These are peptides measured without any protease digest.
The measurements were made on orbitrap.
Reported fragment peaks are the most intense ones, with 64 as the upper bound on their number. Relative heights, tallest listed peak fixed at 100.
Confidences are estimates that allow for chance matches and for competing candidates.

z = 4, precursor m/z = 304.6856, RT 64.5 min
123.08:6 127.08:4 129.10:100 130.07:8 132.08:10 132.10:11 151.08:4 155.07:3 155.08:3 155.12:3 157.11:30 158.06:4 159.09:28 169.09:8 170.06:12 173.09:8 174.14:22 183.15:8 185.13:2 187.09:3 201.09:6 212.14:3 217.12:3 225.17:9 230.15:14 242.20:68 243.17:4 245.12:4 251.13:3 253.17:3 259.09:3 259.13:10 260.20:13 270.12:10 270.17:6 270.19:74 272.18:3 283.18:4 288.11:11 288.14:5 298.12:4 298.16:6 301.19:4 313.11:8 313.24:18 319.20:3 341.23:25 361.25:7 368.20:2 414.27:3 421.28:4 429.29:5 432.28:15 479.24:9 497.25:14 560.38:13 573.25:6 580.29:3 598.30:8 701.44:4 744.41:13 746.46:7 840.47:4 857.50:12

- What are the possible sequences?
  * RLAEWKATKL, 99%

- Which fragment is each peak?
  132.10 y1
260.20 y2
361.25 y3
432.28 y4
560.38 y5
746.46 y6
270.19 b2
341.23 b3
243.17 y2-NH3
414.27 y4-H2O
272.18 y5-NH3++
857.50 y7-H2O
253.17 b2-NH3
242.20 a2
313.24 a3
155.08 internal AT-H2O
173.09 internal AT
185.13 internal LA
201.09 internal AE
212.14 internal TK-H2O
230.15 internal TK
283.18 internal KAT-H2O
301.19 internal KAT
429.29 internal KATK
159.09 immonium W

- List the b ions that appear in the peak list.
  b2 and b3.